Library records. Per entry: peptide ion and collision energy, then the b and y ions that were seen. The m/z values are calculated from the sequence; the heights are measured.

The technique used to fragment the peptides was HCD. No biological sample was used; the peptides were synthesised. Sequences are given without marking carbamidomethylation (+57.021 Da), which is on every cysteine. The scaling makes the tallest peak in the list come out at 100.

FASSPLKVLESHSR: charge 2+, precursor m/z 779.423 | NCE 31
175.119 [19] y1
219.113 [43] b2
262.151 [10] y2
306.145 [16] b3
393.177 [8] b4
399.210 [8] y3
478.270 [17] y8++
486.242 [37] y4
490.230 [4] b5
534.812 [7] y9++
583.338 [100] y10++
603.314 [3] b6
615.284 [32] y5
626.854 [46] y11++
670.370 [58] y12++
705.889 [31] y13++
728.369 [77] y6
731.409 [9] b7
827.437 [94] y7
830.477 [17] b8
943.561 [4] b9
955.532 [55] y8
1068.616 [19] y9
1072.604 [9] b10
1165.669 [95] y10
1252.701 [13] y11
1339.733 [21] y12
1383.727 [4] b13

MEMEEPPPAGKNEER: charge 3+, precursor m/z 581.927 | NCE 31
175.119 [5] y1
261.090 [38] b2
304.162 [4] y2
392.131 [4] b3
450.730 [11] y8++
499.257 [36] y9++
521.173 [2] b4
547.247 [3] y4
547.783 [100] y10++
612.304 [7] y11++
675.342 [2] y5
676.826 [6] y12++
732.363 [4] y6
742.346 [17] y13++
803.401 [3] y7
806.867 [6] y14++
900.453 [16] y8
997.506 [14] y9
1094.559 [10] y10

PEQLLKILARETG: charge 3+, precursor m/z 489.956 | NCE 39
177.087 [2] y2
227.103 [29] b2
306.130 [1] y3
355.161 [82] b3
411.758 [2] b7++
444.269 [3] y8++
462.231 [7] y4
468.245 [32] b4
533.268 [47] y5
581.329 [6] b5
646.352 [100] y6
685.904 [2] y12++
709.424 [1] b6
759.436 [55] y7
887.531 [22] y8
1000.615 [11] y9
1113.699 [4] y10

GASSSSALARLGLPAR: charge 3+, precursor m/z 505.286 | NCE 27
129.066 [16] b2
175.119 [3] y1
216.098 [8] b3
303.130 [2] b4
343.209 [2] y3
390.162 [1] b5
391.753 [2] y7++
427.272 [7] y8++
483.814 [13] y9++
513.314 [2] y5
519.333 [22] y10++
529.783 [1] b12++
562.849 [55] y11++
606.365 [99] y12++
626.398 [1] y6
649.881 [62] y13++
693.397 [100] y14++

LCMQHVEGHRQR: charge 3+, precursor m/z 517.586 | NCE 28
175.119 [2] y1
274.122 [20] b2
327.183 [5] y5++
391.704 [2] y6++
405.162 [2] b3
441.239 [6] y7++
509.768 [20] y8++
573.797 [23] y9++
639.318 [100] y10++
688.819 [1] b11++
719.333 [46] y11++
898.391 [3] b7

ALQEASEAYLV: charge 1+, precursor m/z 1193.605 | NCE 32
185.128 [23] b2
231.170 [5] y2
313.187 [55] b3
442.230 [100] b4
513.267 [82] b5
600.299 [33] b6
729.341 [61] b7
800.378 [85] b8
963.442 [29] b9

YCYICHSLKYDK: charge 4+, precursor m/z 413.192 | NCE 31
147.113 [56] y1
213.105 [3] y3++
262.140 [41] y2
277.153 [9] y4++
297.496 [3] y7+++
324.101 [54] b2
350.839 [5] y8+++
377.211 [14] y6++
388.534 [10] y9+++
409.188 [6] b9+++
425.203 [55] y3
442.889 [14] y10+++
445.740 [46] y7++
487.165 [12] b3
496.232 [19] y11+++
525.755 [100] y8++
553.298 [30] y4
582.298 [60] y9++
663.829 [19] y10++
666.382 [16] y5
753.414 [42] y6
890.473 [23] y7
1050.504 [10] y8

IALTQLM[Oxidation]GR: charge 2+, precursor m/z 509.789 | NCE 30
175.119 [1] y1
185.128 [90] b2
232.140 [9] y2
298.213 [15] b3
310.663 [7] y5++
361.187 [14] y6++
379.176 [15] y3
399.260 [7] b4
417.729 [19] y7++
453.247 [4] y8++
492.260 [33] y4
527.319 [2] b5
620.318 [50] y5
721.366 [100] y6
787.438 [25] b7
834.450 [63] y7
905.487 [39] y8

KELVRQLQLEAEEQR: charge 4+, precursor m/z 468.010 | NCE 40
175.119 [69] y1
258.145 [8] b2
303.178 [92] y2
313.703 [5] b5++
316.654 [2] y5++
371.229 [7] b3
377.732 [27] b6++
432.220 [83] y3
434.274 [54] b7++
470.297 [3] b4
498.303 [66] b8++
554.846 [17] b9++
561.263 [62] y4
619.367 [5] b10++
626.398 [11] b5
632.300 [100] y5
754.457 [9] b6
761.342 [17] y6
874.427 [3] y7
995.600 [14] b8
1108.684 [1] b9

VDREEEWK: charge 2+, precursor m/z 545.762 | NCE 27
147.113 [27] y1
333.192 [68] y2
371.204 [2] b3
379.669 [2] b6++
438.714 [32] y6++
462.235 [5] y3
472.709 [4] b7++
496.228 [3] y7++
500.246 [4] b4
591.277 [3] y4
629.289 [12] b5
720.320 [2] y5
758.332 [100] b6
944.411 [41] b7

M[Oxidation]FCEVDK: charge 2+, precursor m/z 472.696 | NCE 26
147.113 [39] y1
262.140 [50] y2
295.111 [14] b2
325.644 [4] y5++
361.208 [26] y3
399.179 [2] y6++
455.142 [12] b3
490.251 [34] y4
584.184 [8] b4
650.281 [100] y5
683.253 [4] b5
797.350 [37] y6

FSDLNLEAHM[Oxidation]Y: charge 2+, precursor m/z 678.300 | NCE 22
182.081 [2] y1
235.108 [31] b2
329.117 [12] y2
350.135 [61] b3
463.219 [22] b4
466.175 [28] y3
503.737 [1] y8++
514.246 [4] b9++
537.213 [47] y4
561.250 [9] y9++
577.262 [24] b5
587.763 [15] b10++
604.766 [8] y10++
666.255 [89] y5
690.346 [21] b6
779.339 [59] y6
819.388 [8] b7
890.425 [5] b8
893.382 [100] y7
1006.466 [28] y8
1027.484 [8] b9
1121.493 [55] y9
1174.520 [1] b10
1208.525 [22] y10

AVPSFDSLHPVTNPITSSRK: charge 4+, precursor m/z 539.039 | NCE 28
171.113 [16] b2
289.666 [3] y5++
390.246 [2] y3
394.735 [13] y7++
400.563 [5] y11+++
446.249 [2] y12+++
477.278 [13] y4
502.280 [2] y9++
512.955 [2] y14+++
551.297 [2] y15+++
578.326 [100] y5
600.341 [30] y11++
629.330 [11] y17+++
661.681 [69] y18+++
668.870 [4] y12++
691.410 [4] y6
768.928 [4] y14++
788.462 [9] y7
826.442 [4] y15++
899.976 [9] y16++
902.505 [2] y8
943.492 [11] y17++
1003.553 [5] y9
1199.674 [3] y11